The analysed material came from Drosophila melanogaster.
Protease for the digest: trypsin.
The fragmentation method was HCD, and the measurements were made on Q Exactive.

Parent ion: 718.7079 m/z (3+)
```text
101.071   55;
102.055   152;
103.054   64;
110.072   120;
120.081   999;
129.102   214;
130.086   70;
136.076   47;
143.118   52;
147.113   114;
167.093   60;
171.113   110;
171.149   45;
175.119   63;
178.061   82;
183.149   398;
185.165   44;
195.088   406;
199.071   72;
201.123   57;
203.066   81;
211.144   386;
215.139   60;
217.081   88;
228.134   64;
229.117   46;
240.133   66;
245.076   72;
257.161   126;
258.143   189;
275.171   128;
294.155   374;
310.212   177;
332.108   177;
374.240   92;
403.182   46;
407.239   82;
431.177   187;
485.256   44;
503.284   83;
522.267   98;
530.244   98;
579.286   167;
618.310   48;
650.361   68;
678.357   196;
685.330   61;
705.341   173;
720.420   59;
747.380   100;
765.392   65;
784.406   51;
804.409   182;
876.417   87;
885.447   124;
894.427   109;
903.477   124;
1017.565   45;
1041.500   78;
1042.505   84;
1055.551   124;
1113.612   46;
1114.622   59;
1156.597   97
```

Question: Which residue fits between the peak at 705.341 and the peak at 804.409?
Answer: The observed gap, 99.068, agrees with the residue mass of valine (V), 99.068.

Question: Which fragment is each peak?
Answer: 147.113 -> y1 +K | 275.171 -> y2 +Q | 374.240 -> y3 +V | 503.284 -> y4 +E | 618.310 -> y5 +D | 705.341 -> y6 +S | 804.409 -> y7 +V | 903.477 -> y8 +V | 1113.612 -> y10 +PL | 195.088 -> b2 +GH | 294.155 -> b3 +V | 407.239 -> b4 +I | 522.267 -> b5 +D | 579.286 -> b6 +G | 678.357 -> b7 +V | 765.392 -> b8 +S | 894.427 -> b9 +E | 1041.500 -> b10 +F | 129.102 -> y1-18 | 130.086 -> y1-17 | 257.161 -> y2-18 | 258.143 -> y2-17 | 747.380 -> b8-18 | 876.417 -> b9-18 | 167.093 -> a2 | 650.361 -> a7 | 183.149 -> internal PL-28 | 199.071 -> internal SE-18 | 201.123 -> internal ID-28 | 203.066 -> internal SD | 211.144 -> internal PL | 217.081 -> internal SE | 228.134 -> internal VQ | 229.117 -> internal ID | 245.076 -> internal DE | 310.212 -> internal PLV | 332.108 -> internal SDE | 431.177 -> internal VSDE | 101.071 -> imm(Q) | 102.055 -> imm(E) | 110.072 -> imm(H) | 120.081 -> imm(F) | 1042.505 -> b10 13C | 1114.622 -> y10 13C

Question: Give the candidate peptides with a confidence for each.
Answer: GHVIDGVSEFPLVVSDEVQK [99%]

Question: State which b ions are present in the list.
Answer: b2, b3, b4, b5, b6, b7, b8, b9 and b10.

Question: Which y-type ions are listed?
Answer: y1, y2, y3, y4, y5, y6, y7, y8 and y10.

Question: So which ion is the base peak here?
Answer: The peak at m/z 120.081 comes from imm(F), that is, the immonium ion of phenylalanine.